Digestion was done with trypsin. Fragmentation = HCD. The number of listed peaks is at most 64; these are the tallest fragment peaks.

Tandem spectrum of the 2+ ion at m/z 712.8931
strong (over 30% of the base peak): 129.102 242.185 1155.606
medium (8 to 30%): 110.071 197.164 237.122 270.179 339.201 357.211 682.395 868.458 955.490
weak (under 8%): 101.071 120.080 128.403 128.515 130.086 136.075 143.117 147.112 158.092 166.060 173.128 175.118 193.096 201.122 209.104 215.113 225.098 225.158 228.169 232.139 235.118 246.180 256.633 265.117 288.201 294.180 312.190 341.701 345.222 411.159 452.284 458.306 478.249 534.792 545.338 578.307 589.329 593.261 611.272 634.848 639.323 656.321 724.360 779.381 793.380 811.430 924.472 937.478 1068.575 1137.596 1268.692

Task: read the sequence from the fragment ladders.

Precursor record: m/z 712.8931 | charge 2+ | neutral mass 1423.772 Da.

In the y series, reading runs from the C-terminus and begins at water plus a proton (19.018):
y1 175.118: +156.100 = R
y2 232.139: +57.021 = G
y3 345.222: +113.083 = L/I
y4 458.306: +113.084 = L/I
y5 545.338: +87.032 = S
y6 682.395: +137.057 = H
y7 811.430: +129.035 = E
y8 868.458: +57.028 = G
y9 955.490: +87.032 = S
y10 1068.575: +113.085 = L/I
y11 1155.606: +87.031 = S
y12 1268.692: +113.086 = L/I
Final y -> MH+: 156.09 = V with the terminal +57.02

b series, N-terminal end first, starting from the mass of a proton (1.007):
b2 270.179: +269.172 = possibly L/I + R (order not shown)
b3 357.211: +87.032 = S

The matched peptide reads [Carbamidomethyl]-VISLSGEHSIIGR and has a calculated mass of 1423.778 Da. The ladders do not distinguish L from I.

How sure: good, 85%
Peak labels:
110.071  imm H
129.102  a(1)
158.092  y(1)-NH3
173.128  int. IS-CO
175.118  y(1)
201.122  int. IS
215.113  y(2)-NH3
225.098  int. HS
232.139  y(2)
242.185  a(2)
270.179  b(2)
339.201  b(3)-H2O
341.701  y(6)++
345.222  y(3)
357.211  b(3)
411.159  int. SGEH
452.284  b(4)-H2O
458.306  y(4)
478.249  y(9)++
534.792  y(10)++
545.338  y(5)
578.307  y(11)++
634.848  y(12)++
682.395  y(6)
811.430  y(7)
868.458  y(8)
937.478  y(9)-H2O
955.490  y(9)
1068.575  y(10)
1137.596  y(11)-H2O
1155.606  y(11)
1268.692  y(12)